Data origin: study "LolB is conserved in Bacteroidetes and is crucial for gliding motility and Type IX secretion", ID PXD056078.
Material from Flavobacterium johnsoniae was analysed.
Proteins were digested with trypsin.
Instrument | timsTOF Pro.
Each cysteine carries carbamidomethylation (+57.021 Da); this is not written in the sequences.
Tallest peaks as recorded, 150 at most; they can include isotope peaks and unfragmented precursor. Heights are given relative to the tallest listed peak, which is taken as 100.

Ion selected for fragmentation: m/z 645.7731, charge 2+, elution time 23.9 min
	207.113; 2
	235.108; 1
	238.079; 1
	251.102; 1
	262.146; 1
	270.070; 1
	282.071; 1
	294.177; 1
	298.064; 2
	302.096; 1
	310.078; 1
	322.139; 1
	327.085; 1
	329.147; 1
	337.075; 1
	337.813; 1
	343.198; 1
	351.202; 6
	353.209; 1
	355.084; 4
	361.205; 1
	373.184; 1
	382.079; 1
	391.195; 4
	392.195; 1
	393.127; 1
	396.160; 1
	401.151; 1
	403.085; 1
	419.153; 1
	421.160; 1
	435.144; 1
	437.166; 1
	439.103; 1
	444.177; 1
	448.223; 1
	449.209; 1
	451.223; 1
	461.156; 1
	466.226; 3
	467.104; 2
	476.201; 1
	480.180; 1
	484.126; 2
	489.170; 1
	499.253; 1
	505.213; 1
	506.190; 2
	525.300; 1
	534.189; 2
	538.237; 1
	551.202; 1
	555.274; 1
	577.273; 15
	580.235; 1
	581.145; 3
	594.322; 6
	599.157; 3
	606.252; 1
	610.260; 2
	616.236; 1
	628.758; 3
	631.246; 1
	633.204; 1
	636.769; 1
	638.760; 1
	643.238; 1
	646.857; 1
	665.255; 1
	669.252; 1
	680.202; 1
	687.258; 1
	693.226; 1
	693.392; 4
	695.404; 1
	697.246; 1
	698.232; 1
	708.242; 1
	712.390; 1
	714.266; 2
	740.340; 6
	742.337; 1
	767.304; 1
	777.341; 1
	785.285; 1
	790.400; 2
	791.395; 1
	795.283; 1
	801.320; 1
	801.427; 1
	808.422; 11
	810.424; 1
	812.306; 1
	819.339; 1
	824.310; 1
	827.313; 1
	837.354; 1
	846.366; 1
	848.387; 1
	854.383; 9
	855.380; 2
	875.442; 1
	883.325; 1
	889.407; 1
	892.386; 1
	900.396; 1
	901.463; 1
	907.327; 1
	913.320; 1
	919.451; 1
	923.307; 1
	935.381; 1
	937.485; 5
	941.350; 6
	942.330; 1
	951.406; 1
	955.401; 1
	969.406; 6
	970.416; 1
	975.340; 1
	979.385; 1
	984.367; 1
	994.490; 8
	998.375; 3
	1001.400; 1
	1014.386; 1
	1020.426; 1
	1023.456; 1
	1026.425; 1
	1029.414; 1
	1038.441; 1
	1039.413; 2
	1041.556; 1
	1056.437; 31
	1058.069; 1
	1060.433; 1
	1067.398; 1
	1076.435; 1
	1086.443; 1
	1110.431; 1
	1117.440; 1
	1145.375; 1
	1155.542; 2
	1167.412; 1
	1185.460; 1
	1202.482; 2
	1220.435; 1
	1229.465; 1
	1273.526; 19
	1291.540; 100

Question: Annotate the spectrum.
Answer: 207.11: a2, 235.11: b2, 262.15: y2, 322.14: b3, 373.18: y3-H2O, 391.20: y3, 392.20: y3 13C, 419.15: b4-H2O, 437.17: b4, 476.20: y7-H2O++, 534.19: b5-NH3, 551.20: b5, 577.27: y4, 610.26: y9++, 636.77: precursor-H2O++, 697.25: b6-NH3, 714.27: b6, 740.34: y5, 837.35: y6-NH3, 854.38: y6, 855.38: y6 13C, 883.33: b7-NH3, 951.41: y7-H2O, 969.41: y7, 970.42: y7 13C, 1001.40: a8, 1029.41: b8, 1038.44: y8-H2O, 1039.41: y8-NH3, 1056.44: y8, 1202.48: y9-NH3

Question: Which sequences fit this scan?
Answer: AYSDNYWESR, probability 0.99

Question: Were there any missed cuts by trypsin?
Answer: Zero missed sites.